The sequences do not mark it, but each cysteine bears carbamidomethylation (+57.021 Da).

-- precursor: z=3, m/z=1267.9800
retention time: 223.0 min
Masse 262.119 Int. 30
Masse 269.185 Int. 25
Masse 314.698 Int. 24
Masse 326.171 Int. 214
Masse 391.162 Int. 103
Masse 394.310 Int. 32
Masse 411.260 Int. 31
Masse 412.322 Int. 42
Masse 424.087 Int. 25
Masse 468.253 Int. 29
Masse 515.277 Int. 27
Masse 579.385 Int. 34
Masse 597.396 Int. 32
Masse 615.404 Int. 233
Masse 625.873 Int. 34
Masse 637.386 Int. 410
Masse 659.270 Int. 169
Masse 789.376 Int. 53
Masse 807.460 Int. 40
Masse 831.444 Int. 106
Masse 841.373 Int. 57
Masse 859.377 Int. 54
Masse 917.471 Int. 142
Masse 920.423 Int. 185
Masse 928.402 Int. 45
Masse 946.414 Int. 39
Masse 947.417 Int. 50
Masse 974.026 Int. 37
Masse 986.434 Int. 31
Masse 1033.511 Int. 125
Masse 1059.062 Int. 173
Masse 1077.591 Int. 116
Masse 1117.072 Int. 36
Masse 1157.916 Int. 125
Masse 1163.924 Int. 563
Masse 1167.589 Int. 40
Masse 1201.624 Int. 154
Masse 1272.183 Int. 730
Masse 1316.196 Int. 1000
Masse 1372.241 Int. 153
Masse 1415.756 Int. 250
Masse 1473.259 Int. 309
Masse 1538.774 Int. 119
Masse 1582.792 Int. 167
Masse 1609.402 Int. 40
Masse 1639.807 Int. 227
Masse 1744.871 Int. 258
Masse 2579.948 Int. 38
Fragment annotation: y7 at 807.46, y10 at 1077.59, y15 2+ at 831.44, y17 2+ at 917.47, y18 2+ at 974.03, y20 2+ at 1059.06, y24 2+ at 1272.18, y26 2+ at 1372.24, y27 2+ at 1415.76, y28 2+ at 1473.26, y29 2+ at 1538.77, y31 2+ at 1639.81, y33 2+ at 1744.87, b4 at 411.26, int. PID at 326.17, int. PIDSMD at 659.27
Peptide: SLIPIDSMDSLSPLTDAVIGDIAREDAAQIYSLVGR
How sure: very likely, 90%
Modified residues: none
Monoisotopic mass: 3800.9506 Da
Explained intensity: 44%
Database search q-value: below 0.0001
Measured neutral mass: 3800.918 Da
Residues the ladder does not order: S1-I3, D6-S7, L11-S12, P13-D16, A17-V18, G20-D21, I22-D26, A27-Q29, I30-R36

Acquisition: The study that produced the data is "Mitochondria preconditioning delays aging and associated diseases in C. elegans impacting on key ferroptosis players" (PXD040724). The sample analysed here came from Caenorhabditis elegans. About 4000 worms per sample lysed with a TissueLyser II, in-solution tryptic digestion, micro-SPE clean-up, LC-MS/MS on a Q Exactive. Sample conditions: material: whole worms; extract: tryptic digest of worm lysate. Digestion was done with trypsin. Source instrument: Q Exactive.